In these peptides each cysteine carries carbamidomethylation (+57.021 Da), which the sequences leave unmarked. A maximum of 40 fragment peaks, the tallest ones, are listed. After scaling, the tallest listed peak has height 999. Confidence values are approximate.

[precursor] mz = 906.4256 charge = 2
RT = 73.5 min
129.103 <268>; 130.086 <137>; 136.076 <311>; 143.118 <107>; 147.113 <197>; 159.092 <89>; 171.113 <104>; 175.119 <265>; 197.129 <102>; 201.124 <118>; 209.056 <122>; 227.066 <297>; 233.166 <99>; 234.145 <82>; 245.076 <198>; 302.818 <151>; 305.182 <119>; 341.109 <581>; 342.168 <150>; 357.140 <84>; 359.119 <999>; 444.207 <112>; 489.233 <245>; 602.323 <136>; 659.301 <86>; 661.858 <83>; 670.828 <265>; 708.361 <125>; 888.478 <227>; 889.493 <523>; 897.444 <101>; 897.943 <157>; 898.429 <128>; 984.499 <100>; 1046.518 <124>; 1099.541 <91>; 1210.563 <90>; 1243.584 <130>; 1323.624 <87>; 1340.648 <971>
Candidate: [Acetyl]-DSNIPGSDYINANYVK [moderate]
Interpreted peaks:
129.103  y1-H2O
130.086  y1-NH3
136.076  imm Y
147.113  y1
227.066  b2-H2O
245.076  b2
341.109  b3-H2O
357.140  int PGSD
359.119  b3
670.828  y12++
708.361  y6
1099.541  y9
1243.584  y11
1323.624  y12-NH3
1340.648  y12

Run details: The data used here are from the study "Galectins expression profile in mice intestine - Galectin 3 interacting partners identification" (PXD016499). Sample organism: Mus musculus. Cleaved with trypsin. Acquired with HCD fragmentation.